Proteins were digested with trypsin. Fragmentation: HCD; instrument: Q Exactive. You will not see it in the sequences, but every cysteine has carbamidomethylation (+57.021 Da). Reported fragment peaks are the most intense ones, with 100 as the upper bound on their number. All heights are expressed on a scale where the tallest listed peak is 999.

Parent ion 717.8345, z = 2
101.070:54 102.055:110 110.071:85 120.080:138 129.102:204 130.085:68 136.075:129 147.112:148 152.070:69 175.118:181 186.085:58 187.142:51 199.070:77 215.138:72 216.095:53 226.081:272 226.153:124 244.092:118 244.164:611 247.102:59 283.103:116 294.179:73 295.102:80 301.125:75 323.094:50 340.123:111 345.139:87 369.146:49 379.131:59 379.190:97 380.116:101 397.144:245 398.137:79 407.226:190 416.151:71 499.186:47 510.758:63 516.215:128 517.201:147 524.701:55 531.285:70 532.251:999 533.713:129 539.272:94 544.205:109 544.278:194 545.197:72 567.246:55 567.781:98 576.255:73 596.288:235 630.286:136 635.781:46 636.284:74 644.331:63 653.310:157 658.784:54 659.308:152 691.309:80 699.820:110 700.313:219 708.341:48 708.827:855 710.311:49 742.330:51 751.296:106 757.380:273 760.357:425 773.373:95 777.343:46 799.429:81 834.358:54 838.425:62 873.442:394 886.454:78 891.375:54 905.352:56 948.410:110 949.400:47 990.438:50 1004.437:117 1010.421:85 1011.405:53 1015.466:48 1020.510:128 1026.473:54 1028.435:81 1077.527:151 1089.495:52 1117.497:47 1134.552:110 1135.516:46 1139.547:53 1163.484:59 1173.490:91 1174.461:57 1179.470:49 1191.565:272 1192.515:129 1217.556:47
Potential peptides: {"ENGGGFLTDHYPK": "confident"}
Modifications: none; Formula: C64H91N17O21; Calculated monoisotopic mass: 1433.6575 Da; Share of listed intensity explained: 57%; Backbone bonds with an ion: 12 of 12; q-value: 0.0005; Observed mass: 1433.654 Da
Matched peaks:
102.055 → a1
110.071 → imm. H
120.080 → imm. F
129.102 → y1-H2O
130.085 → y1-NH3
136.075 → imm. Y
147.112 → y1
187.142 → internal LT-CO
215.138 → internal LT
216.095 → a2
226.081 → b2-H2O
226.153 → y2-H2O
244.092 → b2
244.164 → y2
283.103 → b3-H2O
301.125 → internal HY
340.123 → b4-H2O
397.144 → b5-H2O
407.226 → y3
416.151 → internal DHY
510.758 → y8++
517.201 → internal TDHY
539.272 → y9++
544.205 → b6-H2O
544.278 → y4
545.197 → b6-NH3
567.781 → y10++
596.288 → y11++
635.781 → b12-H2O++
653.310 → y12++
659.308 → y5
708.827 → precursor-H2O++
760.357 → y6
873.442 → y7
891.375 → b9
1010.421 → b10-H2O
1011.405 → b10-NH3
1020.510 → y8
1028.435 → b10
1077.527 → y9
1134.552 → y10
1173.490 → b11-H2O
1174.461 → b11-NH3
1191.565 → y11